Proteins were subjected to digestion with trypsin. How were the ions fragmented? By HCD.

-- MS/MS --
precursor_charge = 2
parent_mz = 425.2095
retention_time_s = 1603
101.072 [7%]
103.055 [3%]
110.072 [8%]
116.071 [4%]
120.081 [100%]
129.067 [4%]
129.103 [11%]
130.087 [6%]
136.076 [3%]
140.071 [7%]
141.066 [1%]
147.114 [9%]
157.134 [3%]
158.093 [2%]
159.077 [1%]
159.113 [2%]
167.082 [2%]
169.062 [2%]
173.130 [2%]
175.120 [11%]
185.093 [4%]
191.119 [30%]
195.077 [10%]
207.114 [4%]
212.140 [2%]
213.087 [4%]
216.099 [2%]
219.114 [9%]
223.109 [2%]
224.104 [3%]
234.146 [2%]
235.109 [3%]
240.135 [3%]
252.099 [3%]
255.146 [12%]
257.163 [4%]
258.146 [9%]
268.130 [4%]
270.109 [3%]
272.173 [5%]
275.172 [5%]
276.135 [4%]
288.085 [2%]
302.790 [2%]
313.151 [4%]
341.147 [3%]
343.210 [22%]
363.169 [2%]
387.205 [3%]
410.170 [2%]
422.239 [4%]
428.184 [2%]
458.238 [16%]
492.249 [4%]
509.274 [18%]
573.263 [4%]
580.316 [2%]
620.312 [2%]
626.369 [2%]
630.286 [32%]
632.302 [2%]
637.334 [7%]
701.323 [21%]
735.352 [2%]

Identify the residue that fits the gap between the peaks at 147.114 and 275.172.
The step is 128.058; glutamine (Q) has residue mass 128.059 and matches it.

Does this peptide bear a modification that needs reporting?
Yes: cyclisation to pyroglutamate on the N-terminus.

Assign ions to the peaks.
imm Q: 101.07
imm F: 120.08
internal-GA: 129.07
y1-18: 129.10
y1-17: 130.09
internal-TG-18: 141.07
y1: 147.11
internal-TG: 159.08
a2: 185.09
b2-18: 195.08
internal-SF-28: 207.11
b2: 213.09
internal-GAS: 216.10
internal-SF: 235.11
b3-18: 252.10
y2-18: 257.16
y2-17: 258.15
b3: 270.11
y2: 275.17
internal-FQ: 276.14
a4: 313.15
b4: 341.15
internal-SFQ: 363.17
b5-18: 410.17
y3: 422.24
b5: 428.18
y4-17: 492.25
y4: 509.27
y5: 580.32
y6-17: 620.31
y6: 637.33

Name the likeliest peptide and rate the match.
[Gln->pyro-Glu]-QTGASFQK
Confidence in the match: 99%
Could also be: -

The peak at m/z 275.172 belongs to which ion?
m/z 275.172 is identified as y2, representing the last 2 residues (QK), charge 1+.

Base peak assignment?
m/z 120.081 corresponds to imm F, i.e. the immonium ion of phenylalanine.

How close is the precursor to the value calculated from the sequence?
We calculate m/z 425.2087, so the error is +1.9 ppm.

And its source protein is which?
Secretory carrier-associated membrane protein 3 (Scamp3, O35609, Mus musculus), residues 308 to 315; the same sequence is also encoded elsewhere (other genes: 3).